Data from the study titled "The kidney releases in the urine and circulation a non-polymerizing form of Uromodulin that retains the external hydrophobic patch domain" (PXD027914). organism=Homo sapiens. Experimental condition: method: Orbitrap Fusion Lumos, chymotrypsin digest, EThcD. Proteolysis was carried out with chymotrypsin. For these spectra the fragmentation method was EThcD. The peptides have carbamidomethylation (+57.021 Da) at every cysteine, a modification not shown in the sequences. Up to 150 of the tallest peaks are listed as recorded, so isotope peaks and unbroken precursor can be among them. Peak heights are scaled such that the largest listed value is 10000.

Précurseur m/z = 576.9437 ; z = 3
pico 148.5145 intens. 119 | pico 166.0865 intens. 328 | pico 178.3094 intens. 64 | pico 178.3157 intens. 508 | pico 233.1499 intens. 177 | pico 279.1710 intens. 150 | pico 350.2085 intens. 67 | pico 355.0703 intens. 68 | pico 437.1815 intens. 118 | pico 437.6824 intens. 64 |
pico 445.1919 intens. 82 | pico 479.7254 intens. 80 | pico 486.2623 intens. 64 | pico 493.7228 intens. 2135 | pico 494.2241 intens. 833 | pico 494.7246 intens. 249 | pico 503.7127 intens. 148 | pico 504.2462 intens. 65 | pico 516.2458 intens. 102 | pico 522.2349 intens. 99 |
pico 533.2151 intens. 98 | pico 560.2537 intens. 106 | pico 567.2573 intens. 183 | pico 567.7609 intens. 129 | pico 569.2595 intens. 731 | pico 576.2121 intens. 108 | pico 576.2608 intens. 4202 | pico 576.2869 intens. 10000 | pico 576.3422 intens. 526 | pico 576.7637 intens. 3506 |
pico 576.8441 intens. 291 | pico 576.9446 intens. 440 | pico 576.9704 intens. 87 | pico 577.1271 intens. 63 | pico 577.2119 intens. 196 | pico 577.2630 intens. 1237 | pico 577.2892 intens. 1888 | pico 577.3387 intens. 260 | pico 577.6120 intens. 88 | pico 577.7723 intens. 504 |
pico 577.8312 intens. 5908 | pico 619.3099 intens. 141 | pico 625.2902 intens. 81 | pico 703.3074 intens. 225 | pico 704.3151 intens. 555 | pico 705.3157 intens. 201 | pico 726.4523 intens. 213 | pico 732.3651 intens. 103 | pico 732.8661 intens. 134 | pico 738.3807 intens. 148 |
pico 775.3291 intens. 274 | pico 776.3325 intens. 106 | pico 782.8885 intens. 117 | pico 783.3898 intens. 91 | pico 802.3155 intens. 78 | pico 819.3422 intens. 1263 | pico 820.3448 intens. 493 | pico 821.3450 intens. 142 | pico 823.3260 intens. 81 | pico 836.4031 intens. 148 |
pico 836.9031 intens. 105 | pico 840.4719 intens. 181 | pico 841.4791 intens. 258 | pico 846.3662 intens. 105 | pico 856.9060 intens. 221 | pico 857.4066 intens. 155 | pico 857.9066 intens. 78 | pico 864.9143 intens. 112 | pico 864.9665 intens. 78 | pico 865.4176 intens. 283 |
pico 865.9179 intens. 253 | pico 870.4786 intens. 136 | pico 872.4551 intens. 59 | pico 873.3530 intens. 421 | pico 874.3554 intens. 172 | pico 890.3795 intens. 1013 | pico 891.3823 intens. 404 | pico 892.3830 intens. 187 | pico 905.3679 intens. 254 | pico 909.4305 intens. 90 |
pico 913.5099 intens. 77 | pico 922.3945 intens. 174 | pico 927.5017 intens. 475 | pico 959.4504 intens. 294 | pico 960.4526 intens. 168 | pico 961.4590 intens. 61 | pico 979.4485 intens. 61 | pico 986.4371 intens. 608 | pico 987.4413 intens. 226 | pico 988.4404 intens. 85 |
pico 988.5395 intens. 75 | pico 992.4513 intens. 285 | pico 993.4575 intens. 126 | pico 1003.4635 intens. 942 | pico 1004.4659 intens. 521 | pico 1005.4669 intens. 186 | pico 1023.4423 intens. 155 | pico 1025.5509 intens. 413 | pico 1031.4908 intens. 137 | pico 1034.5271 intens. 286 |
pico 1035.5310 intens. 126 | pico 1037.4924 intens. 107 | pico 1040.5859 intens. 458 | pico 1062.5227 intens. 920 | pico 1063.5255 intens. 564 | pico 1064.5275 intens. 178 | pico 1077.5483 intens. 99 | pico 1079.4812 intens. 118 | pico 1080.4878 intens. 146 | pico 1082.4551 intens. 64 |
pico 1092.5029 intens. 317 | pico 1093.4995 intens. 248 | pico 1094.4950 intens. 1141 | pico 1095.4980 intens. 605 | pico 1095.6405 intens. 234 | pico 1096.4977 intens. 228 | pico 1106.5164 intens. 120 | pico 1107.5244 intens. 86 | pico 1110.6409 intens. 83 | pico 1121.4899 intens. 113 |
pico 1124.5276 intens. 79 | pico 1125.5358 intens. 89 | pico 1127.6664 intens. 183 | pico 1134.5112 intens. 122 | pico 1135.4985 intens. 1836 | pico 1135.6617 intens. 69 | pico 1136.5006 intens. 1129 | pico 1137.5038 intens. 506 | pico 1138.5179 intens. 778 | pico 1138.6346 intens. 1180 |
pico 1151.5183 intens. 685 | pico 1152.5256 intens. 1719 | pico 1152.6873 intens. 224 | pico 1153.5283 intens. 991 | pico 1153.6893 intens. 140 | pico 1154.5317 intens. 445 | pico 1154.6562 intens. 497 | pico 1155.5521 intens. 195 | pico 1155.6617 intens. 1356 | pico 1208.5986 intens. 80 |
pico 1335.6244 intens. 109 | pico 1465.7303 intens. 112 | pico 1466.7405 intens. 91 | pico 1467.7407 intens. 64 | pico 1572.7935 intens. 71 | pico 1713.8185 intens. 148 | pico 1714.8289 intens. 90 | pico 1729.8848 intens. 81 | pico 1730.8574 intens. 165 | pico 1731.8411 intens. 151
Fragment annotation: 576.9446 precursor+++ | 992.4513 c8+ | 738.3807 z6+ | 732.8661 y12-NH3++ | 993.4575 c8+ M+1 | 782.8885 c13++ | 1121.4899 c9+ | 1465.7303 z12+ | 864.9143 precursor++ | 1335.6244 c11+ | 732.3651 c12++ | 1077.5483 y9+ | 522.2349 c4+ | 783.3898 c13++ M+1 | 1466.7405 z12+H+ | 1208.5986 z10+ | 1467.7407 z12+H+ M+1
Shortlist:
* SCEKFPPEETLKTY | probable
PTMs: only the fixed ones; Monoisotopic mass: 1727.8076 Da; Mass error: +0.9 ppm; Explained intensity: 3%; Backbone bonds with an ion: 8 of 13; Source protein: Carboxypeptidase E (CPE, P16870); Protein's organism: Homo sapiens; Order not shown by the fragments: S1-C2, E3-K4, P6-E8, T10-L11